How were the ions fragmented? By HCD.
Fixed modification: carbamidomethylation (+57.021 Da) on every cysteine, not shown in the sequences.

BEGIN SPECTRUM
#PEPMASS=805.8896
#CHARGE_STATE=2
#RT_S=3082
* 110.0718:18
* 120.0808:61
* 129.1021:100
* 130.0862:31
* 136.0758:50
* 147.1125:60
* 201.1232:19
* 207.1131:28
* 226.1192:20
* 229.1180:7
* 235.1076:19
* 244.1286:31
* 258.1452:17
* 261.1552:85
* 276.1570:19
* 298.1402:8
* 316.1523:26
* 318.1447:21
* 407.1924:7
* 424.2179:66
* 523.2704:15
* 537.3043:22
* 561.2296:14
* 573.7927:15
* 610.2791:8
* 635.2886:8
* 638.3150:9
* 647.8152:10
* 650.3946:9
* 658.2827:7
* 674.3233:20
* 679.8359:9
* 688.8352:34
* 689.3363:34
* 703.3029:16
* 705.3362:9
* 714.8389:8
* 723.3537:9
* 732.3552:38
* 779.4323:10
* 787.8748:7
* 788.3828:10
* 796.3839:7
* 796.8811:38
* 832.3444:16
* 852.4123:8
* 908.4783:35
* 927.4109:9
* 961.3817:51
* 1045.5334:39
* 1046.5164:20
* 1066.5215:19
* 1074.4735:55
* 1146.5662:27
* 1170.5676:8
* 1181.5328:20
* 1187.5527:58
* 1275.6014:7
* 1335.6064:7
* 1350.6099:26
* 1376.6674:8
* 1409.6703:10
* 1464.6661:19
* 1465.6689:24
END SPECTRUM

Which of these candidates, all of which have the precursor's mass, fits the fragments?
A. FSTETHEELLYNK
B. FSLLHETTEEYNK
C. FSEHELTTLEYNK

Which one? A, FSTETHEELLYNK. In terms of matched b and y ions, the counts are 24 for A, 10 for B and 10 for C.

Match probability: 0.99
Annotation: 129.1021 y1-H2O | 261.1552 y2 | 424.2179 y3 | 120.0808 imm(F) | 147.1125 y1 | 1187.5527 b10 | 1074.4735 b9 | 961.3817 b8 | 136.0758 imm(Y) | 1045.5334 y8 | 732.3552 y12++ | 796.8811 p-H2O++ | 908.4783 y7 | 689.3363 y11++ isotope | 688.8352 y11++ | 244.1286 y2-NH3 | 130.0862 y1-NH3 | 207.1131 a2 | 1146.5662 y9 | 1350.6099 b11 | 1465.6689 b12 isotope | 537.3043 y4 | 318.1447 b3-H2O | 235.1076 b2 | 1464.6661 b12 | 110.0718 imm(H) | 703.3029 b6 | 832.3444 b7 | 523.2704 y8++ | 573.7927 y9++ | 779.4323 y6 | 638.3150 y10++ | 679.8359 y11-H2O++ | 650.3946 y5 | 723.3537 y12-H2O++ | 1376.6674 y11 | 1275.6014 y10 | 407.1924 y3-NH3